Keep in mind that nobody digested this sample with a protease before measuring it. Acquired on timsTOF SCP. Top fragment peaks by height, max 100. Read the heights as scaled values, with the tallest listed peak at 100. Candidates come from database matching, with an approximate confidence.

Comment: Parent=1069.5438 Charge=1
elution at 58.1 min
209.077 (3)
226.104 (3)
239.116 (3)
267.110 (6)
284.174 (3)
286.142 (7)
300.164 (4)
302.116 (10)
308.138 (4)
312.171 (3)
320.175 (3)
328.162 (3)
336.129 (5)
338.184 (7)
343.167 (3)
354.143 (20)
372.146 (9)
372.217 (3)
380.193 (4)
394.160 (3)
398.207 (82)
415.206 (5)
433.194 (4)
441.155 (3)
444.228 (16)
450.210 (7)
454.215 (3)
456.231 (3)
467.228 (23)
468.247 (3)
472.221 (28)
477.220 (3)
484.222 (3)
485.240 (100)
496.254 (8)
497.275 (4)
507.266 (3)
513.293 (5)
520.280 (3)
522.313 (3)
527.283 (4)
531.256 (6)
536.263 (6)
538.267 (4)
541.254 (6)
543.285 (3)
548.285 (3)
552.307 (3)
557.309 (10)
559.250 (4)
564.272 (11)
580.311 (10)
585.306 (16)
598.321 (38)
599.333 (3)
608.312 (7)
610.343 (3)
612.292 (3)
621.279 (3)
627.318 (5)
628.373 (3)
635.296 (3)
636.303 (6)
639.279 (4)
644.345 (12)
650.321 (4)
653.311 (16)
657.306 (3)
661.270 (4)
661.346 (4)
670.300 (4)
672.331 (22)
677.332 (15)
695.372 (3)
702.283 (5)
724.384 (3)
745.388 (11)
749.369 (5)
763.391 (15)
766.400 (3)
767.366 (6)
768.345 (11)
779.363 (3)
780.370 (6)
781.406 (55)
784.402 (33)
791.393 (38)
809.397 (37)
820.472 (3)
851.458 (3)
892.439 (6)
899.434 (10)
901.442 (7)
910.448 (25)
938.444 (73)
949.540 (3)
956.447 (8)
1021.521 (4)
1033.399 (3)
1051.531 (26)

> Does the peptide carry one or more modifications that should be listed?
No modification to report.

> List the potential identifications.
GLDWLSHEL
Estimated probability: 99%

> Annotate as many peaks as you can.
398.21 → y(3) +HEL
485.24 → y(4) +S
598.32 → y(5) +L
784.40 → y(6) +W
899.43 → y(7) +D
286.14 → b(3) +GLD
472.22 → b(4) +W
585.31 → b(5) +L
672.33 → b(6) +S
809.40 → b(7) +H
938.44 → b(8) +E
380.19 → y(3)-H2O
467.23 → y(4)-H2O
580.31 → y(5)-H2O
766.40 → y(6)-H2O
454.22 → b(4)-H2O
791.39 → b(7)-H2O
444.23 → a(4)
557.31 → a(5)
644.35 → a(6)
781.41 → a(7)
910.45 → a(8)
1051.53 → parent-H2O
239.12 → internal HE-CO
267.11 → internal HE
302.12 → internal DW
320.18 → internal LSH-H2O
336.13 → internal SHE-H2O
338.18 → internal LSH
354.14 → internal SHE
415.21 → internal LDW
599.33 → y(5) isotope